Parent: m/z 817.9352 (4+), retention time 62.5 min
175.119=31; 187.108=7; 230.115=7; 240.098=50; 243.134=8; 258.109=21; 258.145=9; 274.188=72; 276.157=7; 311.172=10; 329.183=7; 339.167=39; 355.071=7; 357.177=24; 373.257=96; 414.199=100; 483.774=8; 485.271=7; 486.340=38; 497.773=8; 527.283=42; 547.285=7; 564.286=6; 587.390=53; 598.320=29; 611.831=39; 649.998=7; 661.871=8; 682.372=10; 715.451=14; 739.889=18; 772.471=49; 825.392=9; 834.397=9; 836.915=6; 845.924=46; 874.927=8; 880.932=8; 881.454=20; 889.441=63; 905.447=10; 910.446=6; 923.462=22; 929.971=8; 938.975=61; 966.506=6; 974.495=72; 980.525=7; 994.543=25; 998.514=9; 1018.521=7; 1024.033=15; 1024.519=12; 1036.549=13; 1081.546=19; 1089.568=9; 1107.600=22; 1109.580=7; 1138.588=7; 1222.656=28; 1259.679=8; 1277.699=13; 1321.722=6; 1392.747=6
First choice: LELGHLSMLLDVAVSPDDRFILTADRDEK
ID confidence: 99%
PTMs: none | Formula: C143H234N38O47S | Error: +9.4 ppm | Intensity explained: 38% | Protein: tRNA (guanine-N(7)-)-methyltransferase non-catalytic subunit WDR4 (WDR4, P57081) | Protein's organism: Homo sapiens | Measured neutral mass: 3267.712 Da | Order not fixed by the main ion series: L1-E2, L3-M8, P16-D17, R19-L22, T23-D25, R26-D27, E28-K29
Peak labels:
276.157 → y2
547.285 → y4
834.397 → y7
682.372 → y11 2+
739.889 → y12 2+
845.924 → y14 2+
564.286 → y14 3+
889.441 → y15 2+
938.975 → y16 2+
974.495 → y17 2+
649.998 → y17 3+
1024.033 → y18 2+
1081.546 → y19 2+
243.134 → b2
881.454 → b8
994.543 → b9
497.773 → b9 2+
1222.656 → b11
611.831 → b11 2+
1321.722 → b12
1392.747 → b13
998.514 → b27 3+
258.145 → y2-H2O
836.915 → y14-H2O 2+
880.932 → y15-NH3 2+
929.971 → y16-H2O 2+
1259.679 → b23-H2O 2+

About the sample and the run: Material from Homo sapiens was analysed. Digested with trypsin. MS/MS fragmentation: HCD.